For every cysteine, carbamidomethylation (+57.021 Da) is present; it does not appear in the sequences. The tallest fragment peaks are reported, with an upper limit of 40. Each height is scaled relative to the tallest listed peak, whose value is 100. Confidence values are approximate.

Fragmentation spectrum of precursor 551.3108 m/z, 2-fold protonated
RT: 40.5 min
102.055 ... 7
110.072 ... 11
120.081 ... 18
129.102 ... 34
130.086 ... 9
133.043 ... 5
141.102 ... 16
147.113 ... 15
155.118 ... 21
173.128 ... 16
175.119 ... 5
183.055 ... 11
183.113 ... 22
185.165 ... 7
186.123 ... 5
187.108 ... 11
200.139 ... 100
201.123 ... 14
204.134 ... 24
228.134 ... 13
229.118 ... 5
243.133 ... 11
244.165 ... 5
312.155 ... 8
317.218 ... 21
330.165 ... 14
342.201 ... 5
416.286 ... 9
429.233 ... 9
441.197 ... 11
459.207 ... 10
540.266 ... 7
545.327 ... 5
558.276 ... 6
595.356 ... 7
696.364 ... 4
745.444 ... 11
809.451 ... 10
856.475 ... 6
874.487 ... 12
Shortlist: {"NIQ[Deamidated]SLEVIGK": "fairly confident, 95%"}
Modified residues: deamidation on Q3
Molecular formula: C48H84N12O17
Calculated monoisotopic mass: 1100.6077 Da
Species: Homo sapiens
Order not shown by the fragments: N1-I2, S4-L5
Fragment matches:
ion	m/z
y1	147.113
y2	204.134
y3	317.218
y4	416.286
y5	545.327
y7	745.444
y8	874.487
b2	228.134
y1-H2O	129.102
y1-NH3	130.086
y2-H2O	186.123
y2-NH3	187.108
y8-H2O	856.475
y8-NH3++	429.233
b5-NH3	540.266
a2	200.139
internal-SL-CO	173.128
internal-SL-H2O	183.113
internal-SL	201.123
internal-EV	229.118
internal-IQ[Deamidated]	243.133
internal-IQ[Deamidated]S-H2O	312.155
internal-IQ[Deamidated]S	330.165
internal-LEV	342.201
internal-Q[Deamidated]SLE	459.207
immonium E	102.055

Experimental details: The sample comes from Homo sapiens. Sample details: material: peripheral blood mononuclear cell culture supernatant; treatment: untreated control; extract: secreted proteins; method: Q Exactive shotgun proteomics. Enzyme used for proteolysis: trypsin. Fragmentation used: HCD.